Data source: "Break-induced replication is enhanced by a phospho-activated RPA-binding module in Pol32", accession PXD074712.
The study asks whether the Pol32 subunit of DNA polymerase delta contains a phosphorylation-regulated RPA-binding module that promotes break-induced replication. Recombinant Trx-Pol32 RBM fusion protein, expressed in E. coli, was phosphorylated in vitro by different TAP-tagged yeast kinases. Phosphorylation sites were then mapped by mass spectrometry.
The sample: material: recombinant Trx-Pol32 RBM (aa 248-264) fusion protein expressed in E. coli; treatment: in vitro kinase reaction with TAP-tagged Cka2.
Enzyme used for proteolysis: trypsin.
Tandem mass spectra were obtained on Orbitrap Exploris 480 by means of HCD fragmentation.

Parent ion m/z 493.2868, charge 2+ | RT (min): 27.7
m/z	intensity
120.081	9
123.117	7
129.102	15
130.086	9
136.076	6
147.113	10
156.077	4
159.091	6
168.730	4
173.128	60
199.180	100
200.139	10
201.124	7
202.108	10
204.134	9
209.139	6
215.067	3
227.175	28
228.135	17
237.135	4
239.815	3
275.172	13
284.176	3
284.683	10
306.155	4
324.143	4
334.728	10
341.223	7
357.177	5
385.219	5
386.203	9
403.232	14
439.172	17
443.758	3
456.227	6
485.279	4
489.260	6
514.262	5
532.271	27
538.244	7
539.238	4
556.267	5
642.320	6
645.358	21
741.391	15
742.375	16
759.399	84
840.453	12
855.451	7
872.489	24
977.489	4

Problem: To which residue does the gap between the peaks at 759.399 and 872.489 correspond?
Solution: The distance between the peaks is 113.090, which fits the residue mass of leucine or isoleucine (L/I), 113.084.

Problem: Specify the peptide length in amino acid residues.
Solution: 9 residues in total.

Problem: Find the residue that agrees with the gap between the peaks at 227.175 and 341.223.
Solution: For a gap of 114.048, the match is asparagine (N), with residue mass 114.043.

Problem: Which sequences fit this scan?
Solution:
  LLNLEQAGK - 0.99

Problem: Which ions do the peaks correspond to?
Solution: 129.102 y1-H2O+; 130.086 y1-NH3+; 147.113 y1+; 199.180 a2+; 200.139 LN-CO internal; 204.134 y2+; 227.175 b2+; 228.135 LN internal; 275.172 y3+; 341.223 b3+; 357.177 NLE internal; 385.219 y4-H2O+; 386.203 y4-NH3+; 403.232 y4+; 514.262 y5-H2O+; 532.271 y5+; 645.358 y6+; 741.391 y7-H2O+; 742.375 y7-NH3+; 759.399 y7+; 855.451 y8-NH3+; 872.489 y8+

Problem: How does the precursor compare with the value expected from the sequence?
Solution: The mass error is -1.4 ppm, as the calculated m/z is 493.2875.

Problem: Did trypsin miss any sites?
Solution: There are none.

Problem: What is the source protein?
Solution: Outer membrane protein assembly factor BamC (bamC, P0A903, Escherichia coli), residues 178 to 186.

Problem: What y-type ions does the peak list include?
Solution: y1, y2, y3, y4, y5, y6, y7 and y8.